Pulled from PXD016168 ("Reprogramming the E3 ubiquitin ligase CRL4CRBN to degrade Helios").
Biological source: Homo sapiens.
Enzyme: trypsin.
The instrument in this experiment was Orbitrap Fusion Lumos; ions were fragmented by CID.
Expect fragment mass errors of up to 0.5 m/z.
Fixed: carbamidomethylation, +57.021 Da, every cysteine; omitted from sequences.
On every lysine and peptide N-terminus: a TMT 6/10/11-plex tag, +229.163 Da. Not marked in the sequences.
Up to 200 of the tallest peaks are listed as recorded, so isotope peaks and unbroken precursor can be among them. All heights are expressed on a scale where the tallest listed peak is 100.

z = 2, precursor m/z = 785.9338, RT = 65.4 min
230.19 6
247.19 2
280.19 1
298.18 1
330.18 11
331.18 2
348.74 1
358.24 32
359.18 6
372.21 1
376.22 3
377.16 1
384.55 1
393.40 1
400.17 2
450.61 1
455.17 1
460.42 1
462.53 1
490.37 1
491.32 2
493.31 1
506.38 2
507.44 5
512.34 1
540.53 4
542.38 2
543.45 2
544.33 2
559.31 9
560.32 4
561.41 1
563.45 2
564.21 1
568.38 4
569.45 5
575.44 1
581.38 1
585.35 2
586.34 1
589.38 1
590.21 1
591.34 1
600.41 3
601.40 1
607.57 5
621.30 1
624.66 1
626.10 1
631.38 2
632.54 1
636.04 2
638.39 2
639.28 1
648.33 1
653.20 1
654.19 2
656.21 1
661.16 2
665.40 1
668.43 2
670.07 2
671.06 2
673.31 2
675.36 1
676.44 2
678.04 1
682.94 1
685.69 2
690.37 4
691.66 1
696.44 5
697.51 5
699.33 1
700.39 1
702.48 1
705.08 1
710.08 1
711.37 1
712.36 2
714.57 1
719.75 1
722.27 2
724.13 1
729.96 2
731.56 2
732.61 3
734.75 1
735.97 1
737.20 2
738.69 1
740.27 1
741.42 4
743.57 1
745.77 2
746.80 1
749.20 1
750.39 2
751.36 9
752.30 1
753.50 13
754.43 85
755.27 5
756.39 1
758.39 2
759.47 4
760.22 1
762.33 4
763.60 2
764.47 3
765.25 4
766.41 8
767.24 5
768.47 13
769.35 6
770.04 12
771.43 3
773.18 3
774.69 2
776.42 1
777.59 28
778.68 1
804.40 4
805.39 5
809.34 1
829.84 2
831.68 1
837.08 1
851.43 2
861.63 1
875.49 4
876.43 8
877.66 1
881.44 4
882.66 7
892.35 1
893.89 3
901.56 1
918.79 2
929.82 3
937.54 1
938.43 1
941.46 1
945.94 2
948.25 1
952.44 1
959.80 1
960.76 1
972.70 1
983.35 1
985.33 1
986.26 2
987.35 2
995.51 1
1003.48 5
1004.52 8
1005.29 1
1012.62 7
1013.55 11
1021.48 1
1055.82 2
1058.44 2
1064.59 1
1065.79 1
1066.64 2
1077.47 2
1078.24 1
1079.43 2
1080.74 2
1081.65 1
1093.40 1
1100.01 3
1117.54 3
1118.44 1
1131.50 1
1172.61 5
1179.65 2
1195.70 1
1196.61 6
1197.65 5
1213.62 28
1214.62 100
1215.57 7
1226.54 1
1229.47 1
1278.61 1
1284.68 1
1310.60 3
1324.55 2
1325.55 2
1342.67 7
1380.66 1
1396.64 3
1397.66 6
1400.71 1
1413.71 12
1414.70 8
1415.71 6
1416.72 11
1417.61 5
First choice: QPLQANMPSISR - 99%
Molecular formula: C64[13C]4H116N19[15N]O20S | Monoisotopic mass: 1569.8500 Da | Precursor mass error: +1.9 ppm | Intensity explained: 17% | Cleavages seen: 7 of 11 | Organism: Homo sapiens
Interpreted peaks:
b1 358.24
y11 1213.62
a1 330.18
y5 559.31
b7 1012.62
b1 iso1 359.18
y9 1003.48
b4 696.44
b3 568.38
b6 881.44
y5 iso1 560.32
y8 875.49
y6 690.37
y7 804.40
b11 1396.64
b9-NH3 1179.65
y6-NH3 673.31